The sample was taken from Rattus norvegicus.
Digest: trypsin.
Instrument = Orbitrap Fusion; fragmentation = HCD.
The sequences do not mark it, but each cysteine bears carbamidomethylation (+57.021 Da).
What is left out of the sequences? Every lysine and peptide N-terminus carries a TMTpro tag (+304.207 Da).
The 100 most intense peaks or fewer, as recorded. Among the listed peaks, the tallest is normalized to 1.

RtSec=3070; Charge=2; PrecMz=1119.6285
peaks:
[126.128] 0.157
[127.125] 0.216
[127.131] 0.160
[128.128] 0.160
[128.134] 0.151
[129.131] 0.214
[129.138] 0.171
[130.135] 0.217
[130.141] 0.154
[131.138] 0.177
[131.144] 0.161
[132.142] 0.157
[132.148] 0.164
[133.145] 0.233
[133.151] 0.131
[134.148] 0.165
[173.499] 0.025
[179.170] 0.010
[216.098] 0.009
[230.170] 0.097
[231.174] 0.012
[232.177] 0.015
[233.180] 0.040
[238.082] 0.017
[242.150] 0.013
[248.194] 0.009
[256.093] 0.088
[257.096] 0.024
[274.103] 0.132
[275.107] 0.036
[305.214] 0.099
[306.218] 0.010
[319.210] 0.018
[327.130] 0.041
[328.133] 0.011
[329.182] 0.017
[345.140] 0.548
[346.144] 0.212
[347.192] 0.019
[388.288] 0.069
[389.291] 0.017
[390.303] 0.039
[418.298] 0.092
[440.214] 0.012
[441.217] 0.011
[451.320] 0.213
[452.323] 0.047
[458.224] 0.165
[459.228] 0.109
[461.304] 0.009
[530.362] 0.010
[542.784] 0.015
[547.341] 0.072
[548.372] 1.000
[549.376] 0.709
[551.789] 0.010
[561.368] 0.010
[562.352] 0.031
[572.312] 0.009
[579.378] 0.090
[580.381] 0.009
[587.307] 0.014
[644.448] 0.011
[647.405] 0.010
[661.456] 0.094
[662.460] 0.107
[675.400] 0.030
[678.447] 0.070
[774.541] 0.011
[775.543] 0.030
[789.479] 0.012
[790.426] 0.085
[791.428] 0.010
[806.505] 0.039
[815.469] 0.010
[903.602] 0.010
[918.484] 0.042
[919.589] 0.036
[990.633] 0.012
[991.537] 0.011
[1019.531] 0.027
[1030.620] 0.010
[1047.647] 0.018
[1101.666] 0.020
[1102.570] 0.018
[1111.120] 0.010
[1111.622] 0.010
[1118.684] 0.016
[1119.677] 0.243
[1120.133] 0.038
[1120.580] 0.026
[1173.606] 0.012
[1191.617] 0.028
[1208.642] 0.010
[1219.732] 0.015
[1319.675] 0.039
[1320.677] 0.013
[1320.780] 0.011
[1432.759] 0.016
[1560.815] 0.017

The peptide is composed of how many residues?
It contains 14 residues.

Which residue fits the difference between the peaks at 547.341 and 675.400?
The spacing comes out at 128.059. That corresponds to glutamine (Q), residue mass 128.059.

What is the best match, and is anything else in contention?
LEQDQTTAQLQVQK, probability 0.99

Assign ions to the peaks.
y1 at 451.320, y2 at 579.378, y3 at 678.447, y4 at 806.505, y5 at 919.589, y6 at 1047.647, y8 at 1219.732, y9 at 1320.780, b1 at 418.298, b2 at 547.341, b3 at 675.400, b4 at 790.426, b5 at 918.484, b6 at 1019.531, b8 at 1191.617, b9 at 1319.675, b10 at 1432.759, b11 at 1560.815, y2-H2O at 561.368, y2-NH3 at 562.352, y4-NH3 at 789.479, y6-NH3 at 1030.620, y7-NH3 at 1101.666, b7-H2O at 1102.570, b8-H2O at 1173.606, a1 at 390.303, a3 at 647.405, a6 at 991.537, parent-NH3++ at 1111.120, internal-DQT-H2O at 327.130, internal-DQT at 345.140, cleaved tag at 305.214, tag reporter at 126.128, tag reporter at 127.125, tag reporter at 127.131, tag reporter at 128.128, tag reporter at 128.134, tag reporter at 129.131, tag reporter at 129.138, tag reporter at 130.135, tag reporter at 130.141, tag reporter at 131.138, tag reporter at 131.144, tag reporter at 132.142, tag reporter at 132.148, tag reporter at 133.145, tag reporter at 133.151, tag reporter at 134.148, cleaved tag isotope at 306.218, internal-DQT-H2O isotope at 328.133, internal-DQT isotope at 346.144, y1 isotope at 452.323, y2 isotope at 580.381, b4 isotope at 791.428, parent-NH3++ isotope at 1111.622, b9 isotope at 1320.677